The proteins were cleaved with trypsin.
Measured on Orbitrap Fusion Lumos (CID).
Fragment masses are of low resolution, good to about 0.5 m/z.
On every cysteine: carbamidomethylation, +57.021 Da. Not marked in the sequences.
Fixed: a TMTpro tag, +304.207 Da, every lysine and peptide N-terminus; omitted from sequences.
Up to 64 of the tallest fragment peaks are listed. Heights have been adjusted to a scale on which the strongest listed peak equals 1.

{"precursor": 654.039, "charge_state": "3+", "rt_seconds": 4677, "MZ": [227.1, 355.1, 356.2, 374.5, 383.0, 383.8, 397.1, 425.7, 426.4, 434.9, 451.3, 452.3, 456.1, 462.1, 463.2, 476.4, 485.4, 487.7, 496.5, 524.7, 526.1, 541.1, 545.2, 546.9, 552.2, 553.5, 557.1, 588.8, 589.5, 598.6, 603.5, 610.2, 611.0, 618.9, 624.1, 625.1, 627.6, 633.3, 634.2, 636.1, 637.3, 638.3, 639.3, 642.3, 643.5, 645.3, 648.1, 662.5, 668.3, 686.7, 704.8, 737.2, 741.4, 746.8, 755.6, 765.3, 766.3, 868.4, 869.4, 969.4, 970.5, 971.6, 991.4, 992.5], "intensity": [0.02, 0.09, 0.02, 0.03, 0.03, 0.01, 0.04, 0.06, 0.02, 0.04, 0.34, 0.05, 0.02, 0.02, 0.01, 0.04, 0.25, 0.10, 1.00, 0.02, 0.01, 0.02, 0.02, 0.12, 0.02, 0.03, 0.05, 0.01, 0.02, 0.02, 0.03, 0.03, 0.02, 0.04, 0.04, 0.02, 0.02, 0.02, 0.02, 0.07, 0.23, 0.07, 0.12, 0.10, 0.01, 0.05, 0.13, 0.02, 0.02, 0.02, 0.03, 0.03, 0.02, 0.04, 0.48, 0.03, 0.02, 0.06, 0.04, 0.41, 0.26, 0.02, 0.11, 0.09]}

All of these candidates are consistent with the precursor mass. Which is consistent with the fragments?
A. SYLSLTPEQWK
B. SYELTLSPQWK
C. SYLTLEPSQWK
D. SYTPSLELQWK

A fits best.

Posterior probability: 0.99
Ion assignments: b5-H2O++ = 425.7 | y1+ = 451.3 | y1+ 13C = 452.3 | b6++ = 485.4 | y5-NH3++ or y5-H2O++ = 487.7 | y5++ = 496.5 | b7-H2O++ = 524.7 | y6++ = 546.9 | y2+ = 637.3 | y2+ 13C = 638.3 | precursor-H2O+++ = 648.1 | b4-H2O+ = 737.2 | b10++ = 755.6 | y3+ = 765.3 | y3+ 13C = 766.3 | b5+ = 868.4 | b5+ 13C = 869.4 | b6+ = 969.4 | b6+ 13C = 970.5 | y5+ = 991.4 | y5+ 13C = 992.5